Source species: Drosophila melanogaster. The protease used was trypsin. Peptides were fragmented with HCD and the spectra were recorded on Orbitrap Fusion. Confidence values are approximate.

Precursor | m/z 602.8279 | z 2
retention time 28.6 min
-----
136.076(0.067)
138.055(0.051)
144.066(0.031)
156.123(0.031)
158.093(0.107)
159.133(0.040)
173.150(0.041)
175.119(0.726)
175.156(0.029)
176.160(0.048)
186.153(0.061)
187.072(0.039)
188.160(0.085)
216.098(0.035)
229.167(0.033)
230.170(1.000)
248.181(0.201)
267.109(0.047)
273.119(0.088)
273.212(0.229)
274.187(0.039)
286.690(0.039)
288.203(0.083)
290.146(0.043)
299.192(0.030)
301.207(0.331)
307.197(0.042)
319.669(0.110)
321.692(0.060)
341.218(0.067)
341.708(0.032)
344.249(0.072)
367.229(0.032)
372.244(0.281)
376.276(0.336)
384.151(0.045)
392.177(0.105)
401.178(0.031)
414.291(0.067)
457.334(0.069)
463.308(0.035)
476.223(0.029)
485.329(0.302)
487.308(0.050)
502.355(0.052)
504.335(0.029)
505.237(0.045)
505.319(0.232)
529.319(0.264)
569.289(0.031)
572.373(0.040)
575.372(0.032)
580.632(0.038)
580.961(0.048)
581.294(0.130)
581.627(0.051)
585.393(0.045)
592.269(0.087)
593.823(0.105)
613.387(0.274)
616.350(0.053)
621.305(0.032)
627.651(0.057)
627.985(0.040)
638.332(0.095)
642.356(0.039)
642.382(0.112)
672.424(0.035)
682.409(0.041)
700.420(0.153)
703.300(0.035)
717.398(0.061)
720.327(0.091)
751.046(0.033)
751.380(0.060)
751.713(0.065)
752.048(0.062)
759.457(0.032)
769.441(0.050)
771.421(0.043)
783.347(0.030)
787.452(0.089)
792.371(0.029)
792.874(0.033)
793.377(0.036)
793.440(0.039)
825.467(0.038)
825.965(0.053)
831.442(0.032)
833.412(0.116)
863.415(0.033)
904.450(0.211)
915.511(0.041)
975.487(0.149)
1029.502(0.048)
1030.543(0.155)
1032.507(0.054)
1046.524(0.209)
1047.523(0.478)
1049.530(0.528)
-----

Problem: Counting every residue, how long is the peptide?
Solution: 9 residues long.

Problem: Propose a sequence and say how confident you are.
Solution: (+229.16)-AALQSSQDR
Match confidence: 99%
Also possible: n/a

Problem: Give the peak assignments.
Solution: 230.170 (cleaved tag), 175.119 (y1), 301.207 (b1), 485.329 (b3), 372.244 (b2), 613.387 (b4), 273.212 (a1), 904.450 (y8), 1030.543 (b8), 700.420 (b5), 833.412 (y7), 158.093 (y1-17), 593.823 (precursor-18^2), 720.327 (y6), 787.452 (b6), 273.119 (y2-17), 592.269 (y5), 344.249 (a2), 457.334 (a3), 769.441 (b6-18), 505.237 (y4), 585.393 (a4), 290.146 (y2), 682.409 (b5-18), 915.511 (b7), 672.424 (a5), 703.300 (y6-17), 759.457 (a6), 401.178 (y3-17)